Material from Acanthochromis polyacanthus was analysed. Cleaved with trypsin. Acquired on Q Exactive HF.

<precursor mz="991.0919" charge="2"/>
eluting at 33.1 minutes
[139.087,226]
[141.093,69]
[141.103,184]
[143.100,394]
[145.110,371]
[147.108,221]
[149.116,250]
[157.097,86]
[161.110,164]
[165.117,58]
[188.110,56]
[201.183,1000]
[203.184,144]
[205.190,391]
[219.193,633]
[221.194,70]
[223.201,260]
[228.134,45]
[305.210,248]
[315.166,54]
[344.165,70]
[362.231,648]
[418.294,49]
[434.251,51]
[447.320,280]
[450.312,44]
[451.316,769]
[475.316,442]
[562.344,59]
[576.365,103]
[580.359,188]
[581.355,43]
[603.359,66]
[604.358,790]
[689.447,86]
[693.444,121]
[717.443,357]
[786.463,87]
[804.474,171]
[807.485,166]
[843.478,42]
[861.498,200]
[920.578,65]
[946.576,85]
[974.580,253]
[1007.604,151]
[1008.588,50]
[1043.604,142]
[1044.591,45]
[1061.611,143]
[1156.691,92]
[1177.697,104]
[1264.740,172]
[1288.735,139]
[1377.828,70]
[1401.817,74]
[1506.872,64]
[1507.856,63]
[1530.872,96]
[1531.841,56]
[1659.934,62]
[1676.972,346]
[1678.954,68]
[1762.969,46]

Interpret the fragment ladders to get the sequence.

The precursor at m/z 991.0919, charge 2+, has a neutral mass of 1980.169 Da.

y series, reading in from the C-terminus, initial value water plus a proton (19.018):
y1 451.316: +432.298 = K(+304.21)
y2 580.359: +129.043 = E
y3 693.444: +113.085 = L/I
y4 807.485: +114.041 = N
y5 920.578: +113.093 = L/I
y6 1007.604: +87.026 = S
y8 1177.697: +170.093 = perhaps A + V, or G + L/I (order unknown)
y9 1264.740: +87.043 = S
y10 1377.828: +113.088 = L/I
y11 1506.872: +129.044 = E
From: last y ion; to: whole peptide (MH+); difference: 474.30 = perhaps A + V, or G + L/I, after taking off the terminal +304.21 (order unknown)

Reading the b ions from the N-terminus, with a proton (1.007) as the start:
b1 362.231: +361.224 = G with the terminal +304.21
b2 475.316: +113.085 = L/I
b3 604.358: +129.042 = E
b4 717.443: +113.085 = L/I
b5 804.474: +87.031 = S
b6 861.498: +57.024 = G
b7 974.580: +113.082 = L/I
b8 1061.611: +87.031 = S
b10 1288.735: +227.124 = perhaps A + R, or L/I + N, or Q + V (order unknown)
b11 1401.817: +113.082 = L/I
b12 1530.872: +129.055 = E
MH+ - H2O - last b ion: 432.29 = K(+304.21)

Peptide: [iTRAQ8plex]-GIEISGLSLNLEK[iTRAQ8plex] | calculated mass: 1980.172 Da. Note that the steps do not separate L from I.

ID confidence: secure, 99%
Annotation:
228.134 → int LN
305.210 → intact tag
315.166 → int SLN
362.231 → b1
447.320 → a2
451.316 → y1
475.316 → b2
562.344 → y2-H2O
576.365 → a3
580.359 → y2
604.358 → b3
689.447 → a4
693.444 → y3
717.443 → b4
786.463 → b5-H2O
804.474 → b5
807.485 → y4
843.478 → b6-H2O
861.498 → b6
920.578 → y5
974.580 → b7
1007.604 → y6
1043.604 → b8-H2O
1061.611 → b8
1156.691 → b9-H2O
1177.697 → y8
1264.740 → y9
1288.735 → b10
1377.828 → y10
1401.817 → b11
1506.872 → y11
1530.872 → b12